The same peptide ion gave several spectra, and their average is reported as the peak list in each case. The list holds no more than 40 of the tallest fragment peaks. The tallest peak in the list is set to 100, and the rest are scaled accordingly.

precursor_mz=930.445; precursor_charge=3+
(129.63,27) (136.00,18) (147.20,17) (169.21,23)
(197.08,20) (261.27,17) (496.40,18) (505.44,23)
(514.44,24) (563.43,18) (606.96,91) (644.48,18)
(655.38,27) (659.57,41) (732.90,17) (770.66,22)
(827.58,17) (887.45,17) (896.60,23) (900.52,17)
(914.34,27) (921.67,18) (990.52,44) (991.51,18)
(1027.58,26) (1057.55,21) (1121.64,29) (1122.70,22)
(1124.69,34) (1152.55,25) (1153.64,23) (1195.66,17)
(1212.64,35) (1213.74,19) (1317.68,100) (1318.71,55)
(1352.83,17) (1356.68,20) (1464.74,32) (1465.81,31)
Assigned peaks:
147.20  y(1)
261.27  y(2)
655.38  y(6)
990.52  y(9)
1121.64  y(10)
1317.68  y(12)
659.57  y(12)(2+)
1464.74  y(13)
732.90  y(13)(2+)
914.34  b(10)
1027.58  b(11)
1212.64  b(13)
606.96  b(13)(2+)
900.52  b(18)(2+)
514.44  b(6) or b(11)(2+)
136.00  imm. Y
991.51  y(9) 13C
1122.70  y(10) 13C
1213.74  b(13) 13C
1318.71  y(12) 13C
1465.81  y(13) 13C
Interpretation: SPGGNTSPESINAIFPVMGYDHSAVNK, 0.98
Modifications: none
Elemental formula: C121H185N33O41S
Intensity explained: 64%

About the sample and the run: The analysed material came from Zea mays. Peptide fragmentation: HCD. Fragment tolerance: 0.5 m/z.